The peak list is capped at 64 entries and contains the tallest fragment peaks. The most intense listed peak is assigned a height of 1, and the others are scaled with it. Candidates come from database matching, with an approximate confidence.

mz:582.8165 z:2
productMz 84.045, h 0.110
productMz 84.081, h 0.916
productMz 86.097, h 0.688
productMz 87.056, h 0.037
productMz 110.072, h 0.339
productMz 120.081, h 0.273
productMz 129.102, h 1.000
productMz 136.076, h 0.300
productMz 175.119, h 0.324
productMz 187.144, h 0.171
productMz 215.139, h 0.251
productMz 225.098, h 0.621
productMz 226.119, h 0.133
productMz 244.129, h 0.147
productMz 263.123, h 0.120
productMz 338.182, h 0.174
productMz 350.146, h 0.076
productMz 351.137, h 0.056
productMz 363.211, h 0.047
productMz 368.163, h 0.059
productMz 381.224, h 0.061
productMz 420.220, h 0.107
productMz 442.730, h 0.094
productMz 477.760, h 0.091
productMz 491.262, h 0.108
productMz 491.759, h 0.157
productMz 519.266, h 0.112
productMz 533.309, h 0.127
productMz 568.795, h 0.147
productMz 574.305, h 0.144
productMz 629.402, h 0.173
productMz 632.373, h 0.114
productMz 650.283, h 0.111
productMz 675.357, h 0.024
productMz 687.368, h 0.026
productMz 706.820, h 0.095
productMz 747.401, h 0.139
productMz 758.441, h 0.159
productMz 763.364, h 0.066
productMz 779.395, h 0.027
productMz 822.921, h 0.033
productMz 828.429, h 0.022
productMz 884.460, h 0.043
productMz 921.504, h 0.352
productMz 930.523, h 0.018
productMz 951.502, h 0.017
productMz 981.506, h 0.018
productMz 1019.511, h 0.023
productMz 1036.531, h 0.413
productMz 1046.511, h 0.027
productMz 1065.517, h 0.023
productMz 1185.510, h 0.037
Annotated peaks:
Imm-E-H2O	84.045
Imm-K-NH3	84.081
Imm-L/I	86.097
Imm-Y	136.076
y1+	175.119
b2-H2O+	226.119
b2+	244.129
precursor-NH3++	574.305
y5+	629.402
y6+	758.441
y7+	921.504
y8-NH3+	1019.511
y8+	1036.531
Best candidate: KDYEVELLR
Assignment confidence: confident
Molecular formula: C52H85N13O17
Calculated monoisotopic mass: 1163.6186 Da
Precursor mass error: -0.2 ppm
Source protein: Nucleolar transcription factor 1 (Ubtf, P25976)
Residues: 352-360
Observed mass: 1163.618 Da
Order not fixed by the main ion series: V5-L8

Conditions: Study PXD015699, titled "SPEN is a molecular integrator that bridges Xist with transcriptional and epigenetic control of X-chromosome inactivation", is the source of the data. The sample material stems from Mus musculus. Sample conditions: material: nuclear extract; extract: GFP-trap immunoprecipitate. Protease used: trypsin. Instrument = Q Exactive HF-X; fragmentation = HCD.